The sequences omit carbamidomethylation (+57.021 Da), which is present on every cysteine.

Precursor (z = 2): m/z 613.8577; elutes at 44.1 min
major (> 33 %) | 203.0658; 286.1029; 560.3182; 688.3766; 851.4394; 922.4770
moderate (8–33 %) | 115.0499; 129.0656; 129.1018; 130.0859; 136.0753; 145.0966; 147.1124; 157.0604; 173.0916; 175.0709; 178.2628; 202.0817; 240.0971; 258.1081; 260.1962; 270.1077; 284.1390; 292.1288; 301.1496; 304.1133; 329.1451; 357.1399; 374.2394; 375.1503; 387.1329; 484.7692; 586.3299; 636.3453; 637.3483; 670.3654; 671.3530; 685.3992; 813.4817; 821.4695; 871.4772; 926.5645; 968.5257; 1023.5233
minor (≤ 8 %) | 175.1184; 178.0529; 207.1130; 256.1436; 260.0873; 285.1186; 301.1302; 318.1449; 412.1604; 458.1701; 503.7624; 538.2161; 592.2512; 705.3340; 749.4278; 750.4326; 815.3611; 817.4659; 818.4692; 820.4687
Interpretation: SNVLGSQPILAK
Confidence: 90%
PTMs: none; Calculated mass: 1225.7030 Da; Mass error: -1.8 ppm; Bonds covered: 4 of 11; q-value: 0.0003; Order not fixed by the main ion series: S1-N2, G5-A11
Assigned peaks: 147.1124 (y1) | 813.4817 (y8) | 926.5645 (y9) | 202.0817 (b2) | 301.1496 (b3) | 129.1018 (y1-H2O) | 130.0859 (y1-NH3)
Probable second peptide in the scan: SDTAYQWNLK (2+, m/z 613.30): 203.0658 (b2) | 260.1962 (y2) | 304.1133 (b3) | 374.2394 (y3) | 375.1503 (b4) | 538.2161 (b5) | 560.3182 (y4) | 688.3766 (y5) | 851.4394 (y6) | 922.4770 (y7) | 1023.5233 (y8)

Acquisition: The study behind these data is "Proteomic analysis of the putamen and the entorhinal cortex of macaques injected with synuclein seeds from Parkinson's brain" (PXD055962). Sample conditions: organism: Papio (baboon). Digestion of the proteins employed trypsin. Mass spectrometer: Orbitrap Fusion Lumos. Fragmentation method: HCD.